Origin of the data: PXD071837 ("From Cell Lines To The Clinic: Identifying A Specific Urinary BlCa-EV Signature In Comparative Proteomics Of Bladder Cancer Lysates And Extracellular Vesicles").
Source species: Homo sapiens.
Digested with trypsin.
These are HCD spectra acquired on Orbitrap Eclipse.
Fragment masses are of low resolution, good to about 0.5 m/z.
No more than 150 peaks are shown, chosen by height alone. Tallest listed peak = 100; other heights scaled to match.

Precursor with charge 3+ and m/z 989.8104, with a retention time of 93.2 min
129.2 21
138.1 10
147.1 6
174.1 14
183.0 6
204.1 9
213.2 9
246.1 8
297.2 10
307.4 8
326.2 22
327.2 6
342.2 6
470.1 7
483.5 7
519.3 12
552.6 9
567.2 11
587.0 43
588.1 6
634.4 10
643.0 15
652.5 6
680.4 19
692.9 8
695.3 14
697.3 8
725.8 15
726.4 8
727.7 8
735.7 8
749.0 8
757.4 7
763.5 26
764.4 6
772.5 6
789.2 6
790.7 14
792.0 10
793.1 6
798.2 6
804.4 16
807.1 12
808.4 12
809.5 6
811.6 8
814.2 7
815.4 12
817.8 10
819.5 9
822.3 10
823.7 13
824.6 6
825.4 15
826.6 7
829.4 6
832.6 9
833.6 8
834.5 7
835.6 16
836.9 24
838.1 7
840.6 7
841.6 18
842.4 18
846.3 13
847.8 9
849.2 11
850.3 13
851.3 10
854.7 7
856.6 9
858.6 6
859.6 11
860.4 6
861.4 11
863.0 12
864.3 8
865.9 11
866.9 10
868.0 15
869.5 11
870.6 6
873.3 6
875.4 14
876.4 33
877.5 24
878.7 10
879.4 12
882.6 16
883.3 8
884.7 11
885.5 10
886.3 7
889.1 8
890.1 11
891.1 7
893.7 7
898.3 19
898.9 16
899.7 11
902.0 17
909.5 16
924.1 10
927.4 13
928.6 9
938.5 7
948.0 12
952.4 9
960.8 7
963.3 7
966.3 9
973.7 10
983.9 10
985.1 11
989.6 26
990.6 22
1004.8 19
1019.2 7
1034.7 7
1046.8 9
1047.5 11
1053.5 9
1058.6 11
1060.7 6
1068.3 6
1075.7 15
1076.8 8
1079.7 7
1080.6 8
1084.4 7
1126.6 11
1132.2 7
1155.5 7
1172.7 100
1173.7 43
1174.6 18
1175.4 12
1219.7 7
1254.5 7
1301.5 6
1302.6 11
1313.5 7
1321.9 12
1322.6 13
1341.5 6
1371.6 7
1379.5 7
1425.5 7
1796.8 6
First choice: IPDPSAVKPEDWDESEPAQIEDSSVVK
ID confidence: 99%
Mods: none | Formula: C129H199N31O49 | Monoisotopic mass: 2966.4033 Da | Intensity explained: 27% | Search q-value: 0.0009 | Residues the ladder does not order: I1-P2, P4-V7, P9-E10, D11-D13, E14-E16, A18-Q19, S23-V25
Peak annotations: [(147.1, "y1"), (246.1, "y2"), (326.2, "b3"), (519.3, "y5"), (587.0, "y11^2"), (634.4, "y6"), (652.5, "a7"), (680.4, "b7"), (725.8, "b13^2"), (763.5, "y7"), (764.4, "y7+i"), (876.4, "y8"), (877.5, "y8+i"), (973.7, "b18-H2O^2"), (983.9, "precursor-H2O^3"), (1034.7, "b10"), (1046.8, "b19^2"), (1058.6, "y10-NH3"), (1075.7, "y10"), (1076.8, "y10+i"), (1080.6, "y19^2"), (1172.7, "y11"), (1173.7, "y11+i"), (1321.9, "y24^2"), (1379.5, "y25^2")]